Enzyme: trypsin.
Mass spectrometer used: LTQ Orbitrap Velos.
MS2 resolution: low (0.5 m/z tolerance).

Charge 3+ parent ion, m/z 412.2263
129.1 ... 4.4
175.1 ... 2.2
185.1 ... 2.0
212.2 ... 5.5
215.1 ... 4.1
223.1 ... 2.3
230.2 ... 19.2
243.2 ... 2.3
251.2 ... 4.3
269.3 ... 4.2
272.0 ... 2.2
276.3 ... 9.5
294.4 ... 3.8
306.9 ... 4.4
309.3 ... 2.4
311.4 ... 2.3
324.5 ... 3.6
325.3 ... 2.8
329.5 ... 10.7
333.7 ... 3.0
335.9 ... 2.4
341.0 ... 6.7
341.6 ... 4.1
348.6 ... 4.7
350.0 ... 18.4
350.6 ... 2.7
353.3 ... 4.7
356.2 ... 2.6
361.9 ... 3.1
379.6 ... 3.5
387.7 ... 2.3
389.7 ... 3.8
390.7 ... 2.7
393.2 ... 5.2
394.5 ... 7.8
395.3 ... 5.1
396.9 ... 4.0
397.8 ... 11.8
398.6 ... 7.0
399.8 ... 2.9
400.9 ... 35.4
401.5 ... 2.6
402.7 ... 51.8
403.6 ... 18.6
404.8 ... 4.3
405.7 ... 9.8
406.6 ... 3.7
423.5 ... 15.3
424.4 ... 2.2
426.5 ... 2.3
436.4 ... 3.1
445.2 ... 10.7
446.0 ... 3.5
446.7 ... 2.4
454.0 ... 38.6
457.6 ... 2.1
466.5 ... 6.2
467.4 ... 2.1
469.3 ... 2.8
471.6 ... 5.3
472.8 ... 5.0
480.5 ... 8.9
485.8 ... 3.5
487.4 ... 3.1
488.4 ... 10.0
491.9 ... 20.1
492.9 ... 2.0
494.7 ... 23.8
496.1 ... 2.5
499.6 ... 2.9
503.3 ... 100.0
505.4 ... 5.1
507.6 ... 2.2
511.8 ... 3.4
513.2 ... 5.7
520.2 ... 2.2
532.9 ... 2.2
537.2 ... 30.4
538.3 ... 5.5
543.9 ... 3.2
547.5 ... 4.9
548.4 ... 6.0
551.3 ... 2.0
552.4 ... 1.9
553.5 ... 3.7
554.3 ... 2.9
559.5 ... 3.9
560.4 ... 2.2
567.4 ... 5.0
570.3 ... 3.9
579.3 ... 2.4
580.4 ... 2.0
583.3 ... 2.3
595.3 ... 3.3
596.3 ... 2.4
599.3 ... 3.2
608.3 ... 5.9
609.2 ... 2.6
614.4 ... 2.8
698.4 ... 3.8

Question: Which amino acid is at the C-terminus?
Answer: Arginine (R)

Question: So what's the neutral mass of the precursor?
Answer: 1233.657 Da, calculated as (m/z − 1.00728) × 3.

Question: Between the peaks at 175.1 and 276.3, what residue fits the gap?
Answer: The step is 101.2; threonine (T) has residue mass 101.0 and matches it.

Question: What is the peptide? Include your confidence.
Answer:
1) TKVPSGQNFTR (confidence 90%)

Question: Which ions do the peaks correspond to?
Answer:
  175.1 y1
  230.2 b2
  276.3 y2
  329.5 b3
  350.0 b7^2
  397.8 b8-H2O^2
  423.5 y3
  424.4 y3 isotope
  454.0 y8^2
  480.5 b9^2
  503.3 y9^2
  537.2 y4
  538.3 y4 isotope
  698.4 b7

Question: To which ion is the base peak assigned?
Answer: mz=503.3; ion=y9^2; description=the last 9 residues (VPSGQNFTR), charge 2+

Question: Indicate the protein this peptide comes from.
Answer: Lipoyl synthase, mitochondrial (BEMITA_LOCUS5952, A0A9P0AB51), residues 84 to 94.

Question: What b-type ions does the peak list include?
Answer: b2, b3, b7 and b9.